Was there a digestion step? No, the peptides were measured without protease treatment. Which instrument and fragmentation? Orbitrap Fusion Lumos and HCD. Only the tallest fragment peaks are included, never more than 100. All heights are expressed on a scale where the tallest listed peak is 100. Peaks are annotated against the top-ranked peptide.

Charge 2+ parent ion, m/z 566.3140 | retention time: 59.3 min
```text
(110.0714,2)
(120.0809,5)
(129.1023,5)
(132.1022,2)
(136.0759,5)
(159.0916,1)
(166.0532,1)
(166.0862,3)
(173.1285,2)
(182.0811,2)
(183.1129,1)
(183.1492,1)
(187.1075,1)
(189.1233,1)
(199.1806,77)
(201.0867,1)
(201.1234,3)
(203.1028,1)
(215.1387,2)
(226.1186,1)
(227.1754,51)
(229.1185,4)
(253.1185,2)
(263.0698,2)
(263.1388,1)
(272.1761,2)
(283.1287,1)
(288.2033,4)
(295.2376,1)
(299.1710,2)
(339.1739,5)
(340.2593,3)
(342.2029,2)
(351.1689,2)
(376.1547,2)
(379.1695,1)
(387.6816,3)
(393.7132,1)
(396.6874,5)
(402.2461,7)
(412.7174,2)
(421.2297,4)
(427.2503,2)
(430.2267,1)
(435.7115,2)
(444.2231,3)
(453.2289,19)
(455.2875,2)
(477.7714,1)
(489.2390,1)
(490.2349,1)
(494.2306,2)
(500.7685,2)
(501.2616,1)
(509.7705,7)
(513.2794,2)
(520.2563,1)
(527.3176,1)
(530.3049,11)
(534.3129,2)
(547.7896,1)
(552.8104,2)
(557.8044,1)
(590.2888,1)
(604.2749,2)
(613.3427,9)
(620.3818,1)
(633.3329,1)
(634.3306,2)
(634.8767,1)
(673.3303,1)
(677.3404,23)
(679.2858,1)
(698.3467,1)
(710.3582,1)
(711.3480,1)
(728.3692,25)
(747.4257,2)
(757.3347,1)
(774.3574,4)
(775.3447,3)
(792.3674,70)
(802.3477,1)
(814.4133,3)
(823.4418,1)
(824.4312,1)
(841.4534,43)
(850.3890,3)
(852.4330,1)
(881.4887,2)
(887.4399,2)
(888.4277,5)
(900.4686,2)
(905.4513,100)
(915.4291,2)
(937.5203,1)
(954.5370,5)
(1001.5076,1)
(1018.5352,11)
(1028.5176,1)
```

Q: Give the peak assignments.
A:
132.10: y1
199.18: a2
201.12: internal-LD-28
227.18: b2
229.12: internal-LD
263.07: internal-DM(+15.99)
288.20: y2
339.17: y5(2+)
340.26: b3
342.20: internal-LLD
376.15: internal-LDM(+15.99)
387.68: y6-18(2+)
396.69: y6(2+)
402.25: y3
421.23: y7-64(2+)
444.22: y7-18(2+)
453.23: y7(2+)
455.29: b4
477.77: y8-64(2+)
489.24: internal-LLDM(+15.99)
500.77: b8(2+)
501.26: y8-17(2+)
509.77: y8(2+)
513.28: y4-17
530.30: y4
534.31: p-64(2+)
557.80: p-17(2+)
613.34: y5-64
677.34: y5
728.37: y6-64
774.36: y6-18
775.34: y6-17
792.37: y6
841.45: y7-64
887.44: y7-18
888.43: y7-17
905.45: y7
954.54: y8-64
1001.51: y8-17
1018.54: y8

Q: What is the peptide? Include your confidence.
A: {"LLLDM(+15.99)QNRL": "99%"}